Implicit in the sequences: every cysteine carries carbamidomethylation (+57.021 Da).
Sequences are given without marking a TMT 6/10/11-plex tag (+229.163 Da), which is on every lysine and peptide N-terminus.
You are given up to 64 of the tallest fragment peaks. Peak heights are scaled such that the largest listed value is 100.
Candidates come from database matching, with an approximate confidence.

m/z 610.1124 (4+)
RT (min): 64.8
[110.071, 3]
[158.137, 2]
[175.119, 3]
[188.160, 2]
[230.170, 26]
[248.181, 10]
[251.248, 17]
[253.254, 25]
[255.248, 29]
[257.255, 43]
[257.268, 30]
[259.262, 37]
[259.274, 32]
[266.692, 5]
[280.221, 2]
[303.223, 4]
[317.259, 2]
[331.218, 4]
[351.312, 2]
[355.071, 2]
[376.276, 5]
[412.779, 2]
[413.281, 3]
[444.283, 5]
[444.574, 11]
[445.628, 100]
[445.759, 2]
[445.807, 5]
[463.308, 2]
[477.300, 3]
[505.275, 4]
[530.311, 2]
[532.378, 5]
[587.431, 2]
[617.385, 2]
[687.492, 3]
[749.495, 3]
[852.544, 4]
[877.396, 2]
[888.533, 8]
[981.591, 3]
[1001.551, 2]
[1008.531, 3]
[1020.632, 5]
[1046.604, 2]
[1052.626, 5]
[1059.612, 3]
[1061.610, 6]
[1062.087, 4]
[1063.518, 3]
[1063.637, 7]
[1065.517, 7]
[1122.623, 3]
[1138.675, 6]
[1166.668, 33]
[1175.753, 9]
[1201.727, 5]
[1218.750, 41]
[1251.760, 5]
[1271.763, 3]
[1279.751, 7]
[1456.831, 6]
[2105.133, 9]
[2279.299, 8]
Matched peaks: y1 +R (175.119) | y2 +K (532.378) | y2^2 (266.692) | y7 (1059.612) | y7^2 (530.311) | y9 +IV (1271.763) | y11 +AN (1456.831) | b1 +K (587.431) | b3 +QH (852.544) | b4 +E (981.591) | b5 +A (1052.626) | b6 +N (1166.668) | b7 +I (1279.751) | a2 (687.492) | a6 (1138.675) | a7 (1251.760) | imm(H) (110.071) | cleaved tag (230.170)
Likeliest peptide: KQHEANIVLQNGDKR
How sure: very likely
Modifications: only the fixed ones
Molecular formula: C97[13C]12H184N29[15N]3O30
Calculated mass: 2436.4170 Da
Mass error: +1.4 ppm
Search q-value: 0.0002
Order not shown by the fragments: Q2-H3, L9-D13

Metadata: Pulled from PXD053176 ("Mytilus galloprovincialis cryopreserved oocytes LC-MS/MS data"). Sample origin: Mytilus galloprovincialis. Protein extraction, acetone precipitation, TCEP reduction, iodoacetamide alkylation, trypsin digestion, TMT10plex labelling, multiplexing and pre-fractionation into 8 fractions; LC-ESI-MS/MS on an LTQ Orbitrap Elite. Experimental condition: material: oocytes; multiplexed conditions: seawater control, DMSO 1.5 M, ethylene glycol 1.5 M, each cryoprotectant with flash freezing or monitored slow freezing; fraction: 5. Proteolysis was carried out with trypsin. Spectra from LTQ Orbitrap Elite.